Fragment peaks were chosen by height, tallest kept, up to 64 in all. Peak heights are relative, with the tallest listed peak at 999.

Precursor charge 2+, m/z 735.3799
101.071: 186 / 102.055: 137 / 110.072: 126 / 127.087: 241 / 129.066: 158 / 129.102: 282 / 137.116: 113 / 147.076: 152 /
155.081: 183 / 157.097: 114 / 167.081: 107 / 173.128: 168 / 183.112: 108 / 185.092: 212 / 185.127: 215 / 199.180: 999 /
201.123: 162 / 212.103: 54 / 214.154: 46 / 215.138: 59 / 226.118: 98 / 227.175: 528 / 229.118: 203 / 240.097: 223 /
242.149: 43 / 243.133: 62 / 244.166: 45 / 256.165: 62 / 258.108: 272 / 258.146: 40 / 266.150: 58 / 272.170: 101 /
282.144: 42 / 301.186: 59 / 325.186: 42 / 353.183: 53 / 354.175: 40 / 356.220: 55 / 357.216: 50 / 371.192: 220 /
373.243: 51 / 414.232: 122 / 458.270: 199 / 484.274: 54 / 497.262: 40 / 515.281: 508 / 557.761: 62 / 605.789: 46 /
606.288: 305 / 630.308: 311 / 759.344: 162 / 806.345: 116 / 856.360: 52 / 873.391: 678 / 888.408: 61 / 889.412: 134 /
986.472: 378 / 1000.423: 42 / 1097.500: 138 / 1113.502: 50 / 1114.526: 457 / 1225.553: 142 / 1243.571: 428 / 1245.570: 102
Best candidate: IIEQINEDTGTAR[Label:13C(6)15N(4)]
Confidence: almost certain
Lower-ranked matches: none
PTMs: a heavy SILAC label on R13; Mass error: +3.8 ppm; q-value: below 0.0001; Observed mass: 1468.745 Da
Matched peaks:
* 101.07 = imm. Q
* 102.06 = imm. E
* 185.13 = y1
* 199.18 = a2
* 214.15 = internal-QI-CO
* 215.14 = internal-IE-CO
* 227.18 = b2
* 240.10 = internal-EQ-H2O
* 242.15 = internal-QI
* 243.13 = internal-IE
* 256.17 = y2
* 258.11 = internal-EQ
* 353.18 = internal-IEQ-H2O
* 356.22 = b3
* 357.22 = y3
* 371.19 = internal-IEQ
* 414.23 = y4
* 484.27 = b4
* 497.26 = y5-H2O
* 515.28 = y5
* 557.76 = y10^2+
* 630.31 = y6
* 759.34 = y7
* 856.36 = y8-NH3
* 873.39 = y8
* 986.47 = y9
* 1097.50 = y10-NH3
* 1114.53 = y10
* 1225.55 = y11-H2O
* 1243.57 = y11

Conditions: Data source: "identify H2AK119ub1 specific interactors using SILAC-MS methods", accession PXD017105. Sample origin: Homo sapiens. Conditions of this sample: strain: HEK293T; material: nuclear extract pull-down; extract: mononucleosome pull-down, in-gel digest; bait: H2AK119ub1 mononucleosome and unmodified H2A mononucleosome mixed. The sample was digested using trypsin. MS instrument: Q Exactive | fragmentation: HCD.